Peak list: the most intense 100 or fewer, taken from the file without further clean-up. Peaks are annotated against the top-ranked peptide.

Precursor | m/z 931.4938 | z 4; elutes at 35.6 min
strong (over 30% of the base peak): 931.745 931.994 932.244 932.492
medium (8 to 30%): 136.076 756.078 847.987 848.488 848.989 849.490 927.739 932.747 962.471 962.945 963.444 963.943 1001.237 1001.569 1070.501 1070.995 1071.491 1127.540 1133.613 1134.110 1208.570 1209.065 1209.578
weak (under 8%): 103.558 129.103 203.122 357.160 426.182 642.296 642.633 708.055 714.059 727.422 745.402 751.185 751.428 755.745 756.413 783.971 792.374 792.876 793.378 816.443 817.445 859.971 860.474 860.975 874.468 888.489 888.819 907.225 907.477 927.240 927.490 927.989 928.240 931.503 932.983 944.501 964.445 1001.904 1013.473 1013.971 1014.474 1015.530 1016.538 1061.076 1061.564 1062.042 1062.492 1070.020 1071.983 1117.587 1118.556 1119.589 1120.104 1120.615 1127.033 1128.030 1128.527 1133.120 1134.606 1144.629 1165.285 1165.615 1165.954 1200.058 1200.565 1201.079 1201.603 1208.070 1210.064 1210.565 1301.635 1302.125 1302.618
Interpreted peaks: 859.971 y14^2, 1133.120 y19^2, 755.745 y19^3, 203.122 a2, 927.240 precursor-NH3^4, 136.076 immonium Y, 756.078 y19^3 13C, 756.413 y19^3 13C2, 860.474 y14^2 13C, 860.975 y14^2 13C2, 927.490 precursor-NH3^4 13C, 927.739 precursor-NH3^4 13C2, 927.989 precursor-NH3^4 13C3, 1133.613 y19^2 13C, 1134.110 y19^2 13C2, 1134.606 y19^2 13C3
Interpretation: VMDDFDPLKGLNLPSYAKPIVLREENDRPQPR
Confidence: low
Also possible: none found
Measured neutral mass: 3721.946 Da

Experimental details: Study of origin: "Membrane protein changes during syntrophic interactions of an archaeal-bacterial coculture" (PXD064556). Organisms in this study: Nitratidesulfovibrio vulgaris str. Hildenborough and Methanococcus maripaludis S2. Conditions of this sample: treatment: monoculture; material: whole cells; medium: CCMA medium, anaerobic, 37 °C; time: stationary phase. Protease used: trypsin. Fragmentation by HCD; spectra measured on Orbitrap Exploris 480.